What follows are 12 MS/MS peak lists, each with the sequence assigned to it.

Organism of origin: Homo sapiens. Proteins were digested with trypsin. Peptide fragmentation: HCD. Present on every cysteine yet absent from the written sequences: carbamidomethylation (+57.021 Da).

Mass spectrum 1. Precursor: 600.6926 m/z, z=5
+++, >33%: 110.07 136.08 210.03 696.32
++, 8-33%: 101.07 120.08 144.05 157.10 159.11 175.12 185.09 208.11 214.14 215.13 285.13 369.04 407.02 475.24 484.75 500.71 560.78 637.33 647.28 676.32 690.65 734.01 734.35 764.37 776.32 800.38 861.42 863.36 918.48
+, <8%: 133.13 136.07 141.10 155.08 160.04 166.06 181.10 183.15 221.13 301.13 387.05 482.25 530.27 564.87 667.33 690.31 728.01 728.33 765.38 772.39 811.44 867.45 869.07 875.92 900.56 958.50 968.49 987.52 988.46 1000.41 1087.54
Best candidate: SPIPGQGYLGTERPSSVSSVHSEGDYHR, 90%
Labelled peaks: 101.07 Q immonium; 110.07 H immonium; 136.08 Y immonium; 155.08 internal-PG; 157.10 a2; 175.12 y1; 185.09 b2; 301.13 internal-YH; 475.24 y3; 500.71 y8²⁺; 637.33 b7; 647.28 y5; 696.32 y19³⁺; 734.01 y20³⁺; 734.35 y20³⁺ isotope; 776.32 y6; 800.38 b8; 863.36 y7; 869.07 y24³⁺; 1000.41 y8

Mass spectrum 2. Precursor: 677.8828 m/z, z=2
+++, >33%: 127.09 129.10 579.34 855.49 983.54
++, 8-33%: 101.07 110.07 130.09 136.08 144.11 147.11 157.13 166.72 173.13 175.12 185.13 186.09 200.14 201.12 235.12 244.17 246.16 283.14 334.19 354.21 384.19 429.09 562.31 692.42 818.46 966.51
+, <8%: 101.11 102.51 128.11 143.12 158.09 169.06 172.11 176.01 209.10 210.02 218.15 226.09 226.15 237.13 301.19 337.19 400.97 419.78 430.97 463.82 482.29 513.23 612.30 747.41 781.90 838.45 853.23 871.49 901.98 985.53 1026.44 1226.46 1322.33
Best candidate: (carb)-VTKQYLPHVAR, 99%
Labelled peaks: 101.07 Q immonium; 101.11 K immonium; 110.07 H immonium; 136.08 Y immonium; 158.09 y1-NH3; 175.12 y1; 246.16 y2; 334.19 internal-PHV; 354.21 b3-H2O; 482.29 y4; 562.31 y5-NH3; 579.34 y5; 692.42 y6; 855.49 y7; 966.51 y8-NH3; 983.54 y8

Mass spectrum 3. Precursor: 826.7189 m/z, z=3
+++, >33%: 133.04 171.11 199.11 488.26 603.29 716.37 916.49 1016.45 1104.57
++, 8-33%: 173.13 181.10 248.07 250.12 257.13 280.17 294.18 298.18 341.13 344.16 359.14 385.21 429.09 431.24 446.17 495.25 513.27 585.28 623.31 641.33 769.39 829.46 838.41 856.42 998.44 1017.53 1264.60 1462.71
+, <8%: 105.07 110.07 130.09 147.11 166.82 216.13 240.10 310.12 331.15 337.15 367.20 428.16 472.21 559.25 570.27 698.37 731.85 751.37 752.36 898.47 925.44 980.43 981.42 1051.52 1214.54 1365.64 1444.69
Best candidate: PTVSQQQSCPTCSTSLLN(deam)GHFK, 99%
Labelled peaks: 110.07 H immonium; 130.09 y1-NH3; 133.04 C(cam) immonium; 147.11 y1; 171.11 a2; 181.10 b2-H2O; 199.11 b2; 248.07 internal-SC; 257.13 internal-QQ; 280.17 b3-H2O; 294.18 y2; 298.18 b3; 310.12 internal-N(deam)GH; 341.13 internal-CPT-H2O; 344.16 internal-SQQ; 359.14 internal-CPT; 367.20 b4-H2O; 385.21 b4; 431.24 y3; 446.17 internal-SCPT; 472.21 internal-SQQQ; 488.26 y4; 495.25 b5-H2O; 513.27 b5; 603.29 y5; 623.31 b6-H2O; 641.33 b6; 716.37 y6; 731.85 y13²⁺; 751.37 b7-H2O; 752.36 b7-NH3; 769.39 b7; 829.46 y7; 838.41 b8-H2O; 856.42 b8; 898.47 y8-H2O; 916.49 y8; 998.44 b9-H2O; 1016.45 b9; 1017.53 y9; 1104.57 y10; 1214.54 b11; 1264.60 y11; 1365.64 y12; 1444.69 y13-H2O; 1462.71 y13

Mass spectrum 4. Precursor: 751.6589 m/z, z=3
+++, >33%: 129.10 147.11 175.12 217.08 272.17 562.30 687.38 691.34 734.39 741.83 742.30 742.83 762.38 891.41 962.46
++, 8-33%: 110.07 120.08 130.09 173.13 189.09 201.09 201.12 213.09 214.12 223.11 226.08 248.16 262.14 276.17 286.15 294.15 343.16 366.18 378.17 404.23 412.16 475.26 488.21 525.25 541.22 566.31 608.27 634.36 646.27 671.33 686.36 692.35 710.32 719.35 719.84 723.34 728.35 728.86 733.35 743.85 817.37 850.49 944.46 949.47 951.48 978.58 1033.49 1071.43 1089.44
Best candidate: SEAAEAGN(deam)GAETMAAEAESAQTR, 99%
Labelled peaks: 175.12 y1; 189.09 a2; 217.08 b2; 276.17 y2; 343.16 internal-AAEA; 404.23 y3; 475.26 y4; 488.21 b5; 541.22 b6-H2O; 562.30 y5; 691.34 y6; 762.38 y7; 891.41 y8; 944.46 y9-H2O; 962.46 y9; 1033.49 y10; 1071.43 b12-H2O; 1089.44 b12

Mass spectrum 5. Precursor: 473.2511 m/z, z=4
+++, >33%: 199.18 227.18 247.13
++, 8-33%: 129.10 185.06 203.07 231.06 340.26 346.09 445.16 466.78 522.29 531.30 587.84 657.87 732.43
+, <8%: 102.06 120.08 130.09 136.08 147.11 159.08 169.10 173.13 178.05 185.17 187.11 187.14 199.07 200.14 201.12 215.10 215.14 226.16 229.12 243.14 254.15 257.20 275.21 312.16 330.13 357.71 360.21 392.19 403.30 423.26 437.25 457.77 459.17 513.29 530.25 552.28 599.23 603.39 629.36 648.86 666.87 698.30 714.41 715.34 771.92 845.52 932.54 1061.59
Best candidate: VDDDLGTIESLEEAKKK, 99%
Labelled peaks: 102.06 E immonium; 129.10 y1-H2O; 130.09 y1-NH3; 147.11 y1; 187.11 a2; 215.10 b2; 257.20 y2-H2O; 275.21 y2; 330.13 b3; 346.09 internal-DDD; 357.71 y6-H2O²⁺; 403.30 y3; 423.26 y7²⁺; 445.16 b4; 457.77 y8-H2O²⁺; 466.78 y8²⁺; 522.29 y9-H2O²⁺; 531.30 y9²⁺; 587.84 y10²⁺; 603.39 y5; 629.36 y11-H2O²⁺; 657.87 y12-H2O²⁺; 666.87 y12²⁺; 698.30 b7-H2O; 714.41 y6-H2O; 732.43 y6; 771.92 y14-H2O²⁺; 845.52 y7; 932.54 y8; 1061.59 y9

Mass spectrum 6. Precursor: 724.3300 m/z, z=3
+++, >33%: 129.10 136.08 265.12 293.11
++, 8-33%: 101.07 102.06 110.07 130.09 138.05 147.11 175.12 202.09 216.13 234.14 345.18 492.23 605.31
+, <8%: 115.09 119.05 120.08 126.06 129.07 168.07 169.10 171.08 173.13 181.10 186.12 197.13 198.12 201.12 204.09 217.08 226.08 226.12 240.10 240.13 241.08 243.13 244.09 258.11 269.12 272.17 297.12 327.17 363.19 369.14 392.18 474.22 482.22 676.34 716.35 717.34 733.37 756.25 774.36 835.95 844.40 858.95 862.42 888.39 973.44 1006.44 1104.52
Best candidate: YEVSKSENENQEQIEESK as its M+1 isotope, 85%
Labelled peaks: 101.07 Q immonium; 102.06 E immonium; 129.10 y1-H2O; 130.09 y1-NH3; 136.08 Y immonium; 147.11 y1; 216.13 y2-H2O; 217.08 internal-SE; 226.08 internal-EN-H2O; 234.14 y2; 240.10 internal-QE-H2O; 243.13 internal-IE; 244.09 internal-EN; 258.11 internal-QE; 265.12 a2; 293.11 b2; 345.18 y3-H2O; 363.19 y3; 392.18 b3; 474.22 y4-H2O; 492.23 y4; 605.31 y5; 716.35 y6-NH3; 733.37 y6; 844.40 y7-H2O; 862.42 y7; 973.44 y8-NH3; 1104.52 y9

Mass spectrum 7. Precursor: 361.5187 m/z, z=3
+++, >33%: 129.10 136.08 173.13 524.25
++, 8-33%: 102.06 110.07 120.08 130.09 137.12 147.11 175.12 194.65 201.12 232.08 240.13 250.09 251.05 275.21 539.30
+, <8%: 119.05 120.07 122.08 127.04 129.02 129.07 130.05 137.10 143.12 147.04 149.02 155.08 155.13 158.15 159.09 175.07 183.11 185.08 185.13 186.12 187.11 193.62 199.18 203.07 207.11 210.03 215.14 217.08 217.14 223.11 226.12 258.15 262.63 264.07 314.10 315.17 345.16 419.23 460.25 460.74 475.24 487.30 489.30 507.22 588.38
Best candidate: YN(deam)SEVVDKK, 95%
Labelled peaks: 102.06 E immonium; 129.10 y1-H2O; 130.09 y1-NH3; 136.08 Y immonium; 147.11 y1; 187.11 y3-NH3²⁺; 275.21 y2; 489.30 y4; 588.38 y5

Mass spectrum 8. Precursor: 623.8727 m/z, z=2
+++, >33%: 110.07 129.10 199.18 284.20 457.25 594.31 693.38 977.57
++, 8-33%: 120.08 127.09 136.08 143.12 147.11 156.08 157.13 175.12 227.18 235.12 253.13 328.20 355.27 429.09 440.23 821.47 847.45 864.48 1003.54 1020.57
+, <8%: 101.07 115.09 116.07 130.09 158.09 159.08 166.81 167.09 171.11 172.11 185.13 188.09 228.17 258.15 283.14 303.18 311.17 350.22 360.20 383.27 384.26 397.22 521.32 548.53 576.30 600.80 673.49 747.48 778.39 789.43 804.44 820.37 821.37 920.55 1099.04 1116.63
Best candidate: IIGVK(carb)VHPGQR, 95%; else (carb)-IIGVKVHPGQR, 5%
Labelled peaks (top candidate): 101.07 Q immonium; 110.07 H immonium; 143.12 internal-IG-CO; 158.09 y1-NH3; 171.11 internal-IG; 175.12 y1; 199.18 a2; 227.18 b2; 235.12 internal-HP; 284.20 b3; 303.18 y2; 328.20 internal-GVK(carb); 355.27 a4; 360.20 y3; 383.27 b4; 440.23 y4-NH3; 457.25 y4; 594.31 y5; 693.38 y6; 847.45 y7-NH3; 864.48 y7; 1003.54 y9-NH3; 1020.57 y9; 1116.63 y10-NH3

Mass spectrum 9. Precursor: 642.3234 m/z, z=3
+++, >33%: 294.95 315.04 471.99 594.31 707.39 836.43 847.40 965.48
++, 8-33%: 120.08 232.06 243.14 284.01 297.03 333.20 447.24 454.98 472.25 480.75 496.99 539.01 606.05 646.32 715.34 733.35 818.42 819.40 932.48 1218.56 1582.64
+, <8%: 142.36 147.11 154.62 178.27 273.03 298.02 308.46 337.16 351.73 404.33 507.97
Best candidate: REVSSSSNLEEIFNWK, 99%
Labelled peaks: 120.08 F immonium; 147.11 y1; 243.14 internal-LE; 333.20 y2; 447.24 y3; 472.25 b4; 480.75 b9²⁺; 594.31 y4; 646.32 b6; 707.39 y5; 715.34 b7-H2O; 733.35 b7; 818.42 y6-H2O; 819.40 y6-NH3; 836.43 y6; 847.40 b8; 965.48 y7; 1218.56 b11

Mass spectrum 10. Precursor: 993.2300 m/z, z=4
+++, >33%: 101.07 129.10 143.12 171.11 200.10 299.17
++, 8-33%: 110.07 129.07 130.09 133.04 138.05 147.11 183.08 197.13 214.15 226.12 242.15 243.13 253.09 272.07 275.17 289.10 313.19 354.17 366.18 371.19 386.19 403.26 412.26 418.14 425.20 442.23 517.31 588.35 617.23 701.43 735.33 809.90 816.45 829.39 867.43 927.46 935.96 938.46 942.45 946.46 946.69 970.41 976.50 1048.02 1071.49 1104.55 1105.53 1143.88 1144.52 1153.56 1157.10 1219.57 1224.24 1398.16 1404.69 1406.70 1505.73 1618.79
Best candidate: VAQLEAQCQEPCKDTVQIHDITGKDCQDIANKGAK as its M+1 isotope, 90%
Labelled peaks: 101.07 Q immonium; 110.07 H immonium; 129.07 internal-GA; 129.10 y1-H2O; 130.09 y1-NH3; 133.04 C(cam) immonium; 143.12 a2; 147.11 y1; 171.11 b2; 200.10 internal-AQ; 214.15 internal-QL-CO; 242.15 internal-QL; 243.13 internal-LE; 253.09 internal-HD; 275.17 y3; 289.10 internal-QC; 299.17 b3; 313.19 internal-AQL; 366.18 internal-IHD; 371.19 internal-QLE; 386.19 internal-PCK; 403.26 y4; 412.26 b4; 418.14 internal-CQE; 442.23 internal-AQLE; 517.31 y5; 588.35 y6; 701.43 y7; 809.90 y15²⁺; 816.45 y8; 867.43 y16²⁺; 935.96 y17²⁺; 1048.02 y19-NH3²⁺; 1104.55 y10; 1219.57 y11; 1224.24 y32³⁺; 1398.16 y25-NH3²⁺; 1404.69 y13; 1406.70 y25²⁺; 1505.73 y14; 1618.79 y15

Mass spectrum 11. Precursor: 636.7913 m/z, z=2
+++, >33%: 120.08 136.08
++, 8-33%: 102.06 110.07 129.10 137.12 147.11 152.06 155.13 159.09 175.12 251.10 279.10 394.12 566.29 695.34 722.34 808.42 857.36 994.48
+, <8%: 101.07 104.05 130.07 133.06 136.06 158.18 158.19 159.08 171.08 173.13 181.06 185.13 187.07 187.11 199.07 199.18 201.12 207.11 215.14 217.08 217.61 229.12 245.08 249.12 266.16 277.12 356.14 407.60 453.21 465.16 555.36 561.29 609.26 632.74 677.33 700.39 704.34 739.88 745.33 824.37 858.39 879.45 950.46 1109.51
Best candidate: YDDAIQ(deam)LYDR, 99%
Labelled peaks: 136.08 Y immonium; 175.12 y1; 251.10 a2; 279.10 b2; 394.12 b3; 453.21 y3; 465.16 b4; 566.29 y4; 677.33 y5-H2O; 695.34 y5; 808.42 y6; 879.45 y7; 994.48 y8; 1109.51 y9

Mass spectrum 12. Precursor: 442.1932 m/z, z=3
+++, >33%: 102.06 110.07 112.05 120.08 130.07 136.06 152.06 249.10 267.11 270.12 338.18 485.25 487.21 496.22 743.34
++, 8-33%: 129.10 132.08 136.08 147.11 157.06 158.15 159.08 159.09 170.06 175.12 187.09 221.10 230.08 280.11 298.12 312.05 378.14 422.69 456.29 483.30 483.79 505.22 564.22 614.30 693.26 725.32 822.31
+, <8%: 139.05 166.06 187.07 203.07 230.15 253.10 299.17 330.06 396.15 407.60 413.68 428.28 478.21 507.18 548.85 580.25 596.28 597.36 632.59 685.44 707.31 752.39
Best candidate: EWQ(deam)HEEFYR, 99%
Labelled peaks: 102.06 a1; 110.07 H immonium; 120.08 F immonium; 136.08 Y immonium; 159.09 W immonium; 175.12 y1; 298.12 b2-H2O; 338.18 y2; 378.14 internal-Q(deam)HE-H2O; 396.15 internal-Q(deam)HE; 485.25 y3; 496.22 y7-H2O²⁺; 505.22 y7²⁺; 564.22 b4-H2O; 614.30 y4; 693.26 b5-H2O; 725.32 y5-H2O; 743.34 y5; 822.31 b6-H2O